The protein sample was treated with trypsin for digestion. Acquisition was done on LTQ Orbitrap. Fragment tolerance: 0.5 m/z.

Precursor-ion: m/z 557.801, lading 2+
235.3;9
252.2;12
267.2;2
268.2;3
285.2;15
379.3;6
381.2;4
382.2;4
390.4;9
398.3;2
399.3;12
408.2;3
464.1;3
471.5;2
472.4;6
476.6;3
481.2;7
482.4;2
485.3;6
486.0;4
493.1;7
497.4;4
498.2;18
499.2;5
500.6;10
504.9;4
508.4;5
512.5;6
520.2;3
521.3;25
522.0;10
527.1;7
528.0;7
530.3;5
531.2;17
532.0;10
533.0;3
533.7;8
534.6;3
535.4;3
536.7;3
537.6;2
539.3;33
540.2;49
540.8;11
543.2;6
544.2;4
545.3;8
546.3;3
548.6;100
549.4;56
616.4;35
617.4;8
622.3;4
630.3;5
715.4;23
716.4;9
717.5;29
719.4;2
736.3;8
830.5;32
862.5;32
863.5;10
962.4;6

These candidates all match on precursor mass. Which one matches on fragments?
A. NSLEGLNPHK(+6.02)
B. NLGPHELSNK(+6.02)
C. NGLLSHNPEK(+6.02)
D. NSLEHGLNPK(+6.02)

Choice C (NGLLSHNPEK(+6.02)). The matched b and y ions number 2 for A, 7 for B, 13 for C and 4 for D.

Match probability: 99%
Fragment assignments: 379.3 -> y3; 493.1 -> y4; 630.3 -> y5; 717.5 -> y6; 830.5 -> y7; 285.2 -> b3; 398.3 -> b4; 485.3 -> b5; 622.3 -> b6; 736.3 -> b7; 962.4 -> b9; 267.2 -> b3-H2O; 268.2 -> b3-NH3; 381.2 -> b4-NH3; 719.4 -> b7-NH3; 548.6 -> parent-H2O++